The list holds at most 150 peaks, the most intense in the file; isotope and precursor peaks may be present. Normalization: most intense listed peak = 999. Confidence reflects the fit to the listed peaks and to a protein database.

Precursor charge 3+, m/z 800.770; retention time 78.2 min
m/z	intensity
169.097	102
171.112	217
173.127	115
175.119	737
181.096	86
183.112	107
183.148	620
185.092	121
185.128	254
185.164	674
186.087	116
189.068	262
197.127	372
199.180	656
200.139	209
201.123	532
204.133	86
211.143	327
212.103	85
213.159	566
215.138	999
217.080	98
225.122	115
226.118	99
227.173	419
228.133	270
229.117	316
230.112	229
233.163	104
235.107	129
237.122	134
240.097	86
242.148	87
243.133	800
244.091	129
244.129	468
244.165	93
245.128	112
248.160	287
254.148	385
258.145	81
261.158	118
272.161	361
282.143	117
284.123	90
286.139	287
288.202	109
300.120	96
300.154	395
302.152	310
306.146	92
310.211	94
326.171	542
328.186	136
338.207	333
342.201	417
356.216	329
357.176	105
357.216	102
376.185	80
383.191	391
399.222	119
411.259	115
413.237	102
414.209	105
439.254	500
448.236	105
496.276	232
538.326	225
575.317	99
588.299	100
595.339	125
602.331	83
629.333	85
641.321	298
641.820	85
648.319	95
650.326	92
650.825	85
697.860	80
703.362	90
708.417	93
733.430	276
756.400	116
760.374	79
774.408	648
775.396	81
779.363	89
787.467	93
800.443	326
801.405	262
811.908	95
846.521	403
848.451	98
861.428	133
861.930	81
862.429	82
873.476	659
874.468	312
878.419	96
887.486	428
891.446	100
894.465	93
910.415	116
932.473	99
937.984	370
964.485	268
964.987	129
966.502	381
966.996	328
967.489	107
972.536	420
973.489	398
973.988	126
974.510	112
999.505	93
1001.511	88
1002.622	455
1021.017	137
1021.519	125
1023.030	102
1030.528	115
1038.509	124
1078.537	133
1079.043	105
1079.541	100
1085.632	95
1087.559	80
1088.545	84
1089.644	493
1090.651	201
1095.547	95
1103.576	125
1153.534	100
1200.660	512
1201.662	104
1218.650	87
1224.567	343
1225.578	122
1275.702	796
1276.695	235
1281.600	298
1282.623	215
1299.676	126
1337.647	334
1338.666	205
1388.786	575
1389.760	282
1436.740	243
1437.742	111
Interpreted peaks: y2 +TK = 248.160, y4 +AE = 448.236, y6 +AE = 648.319, y8 +FD = 910.415, y9 +K = 1038.509, y10 +D = 1153.534, y11 +A = 1224.567, y12 +I = 1337.647, y13 +V = 1436.740, y14^2 +I = 775.396, y15^2 +D[Carbamidomethyl] = 861.428, y17^2 +PI = 966.502, y18^2 +L = 1023.030, b2 +EI = 243.133, b3 +L = 356.216, b2-H2O = 225.122, b3-H2O = 338.207, a2 = 215.138, b3 13C = 357.216, y15^2 13C = 861.930, y15^2 13C2 = 862.429, y17^2 13C = 966.996, y17^2 13C2 = 967.489, y11 13C = 1225.578, y13 13C = 1437.742
Interpretation: EILLPID[Carbamidomethyl]IVIADKFDAEAETK
Confidence in the match: 0.70

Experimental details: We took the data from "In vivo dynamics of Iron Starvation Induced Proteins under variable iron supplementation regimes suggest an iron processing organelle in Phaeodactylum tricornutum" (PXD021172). Biological source: Phaeodactylum tricornutum. The sample: material: cells. enzyme=trypsin. Spectra were acquired on Q Exactive Plus.